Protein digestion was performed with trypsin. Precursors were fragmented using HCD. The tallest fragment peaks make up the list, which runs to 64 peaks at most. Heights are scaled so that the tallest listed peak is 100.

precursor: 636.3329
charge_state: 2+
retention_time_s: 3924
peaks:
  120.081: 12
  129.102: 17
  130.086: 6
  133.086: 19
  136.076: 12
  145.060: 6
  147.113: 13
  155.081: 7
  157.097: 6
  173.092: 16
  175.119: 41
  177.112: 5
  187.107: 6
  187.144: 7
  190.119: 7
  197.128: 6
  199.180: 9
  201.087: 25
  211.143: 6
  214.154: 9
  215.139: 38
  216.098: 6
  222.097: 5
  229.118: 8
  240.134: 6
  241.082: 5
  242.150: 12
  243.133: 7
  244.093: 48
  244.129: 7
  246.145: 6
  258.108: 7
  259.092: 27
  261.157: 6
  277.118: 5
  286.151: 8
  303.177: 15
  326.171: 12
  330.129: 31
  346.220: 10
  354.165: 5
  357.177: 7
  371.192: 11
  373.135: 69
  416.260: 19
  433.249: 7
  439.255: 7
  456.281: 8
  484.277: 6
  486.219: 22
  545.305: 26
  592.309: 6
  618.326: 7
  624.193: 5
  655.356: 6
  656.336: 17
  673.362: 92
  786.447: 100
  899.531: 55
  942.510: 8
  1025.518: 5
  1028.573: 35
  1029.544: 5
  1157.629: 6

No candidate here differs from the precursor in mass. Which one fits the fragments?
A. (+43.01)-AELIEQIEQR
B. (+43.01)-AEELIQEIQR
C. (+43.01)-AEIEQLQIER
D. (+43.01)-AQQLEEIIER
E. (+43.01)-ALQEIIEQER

B, that is, (+43.01)-AEELIQEIQR. Number of matched b and y ions: 8 for A, 11 for B, 8 for C, 3 for D and 2 for E.

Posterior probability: 0.99
Ion assignments: y1+ at 175.119; y2+ at 303.177; y3+ at 416.260; y4+ at 545.305; y5+ at 673.362; y6+ at 786.447; y7+ at 899.531; y8+ at 1028.573; b2+ at 244.093; b3+ at 373.135; b4+ at 486.219; y2-NH3+ at 286.151; y5-H2O+ at 655.356; y5-NH3+ at 656.336; a2+ at 216.098; int IQ-CO at 214.154; int EL-CO at 215.139; int EE-H2O at 241.082; int IQ at 242.150; int EL at 243.133; int QE at 258.108; int EE at 259.092; int IQE at 371.192; int ELIQ at 484.277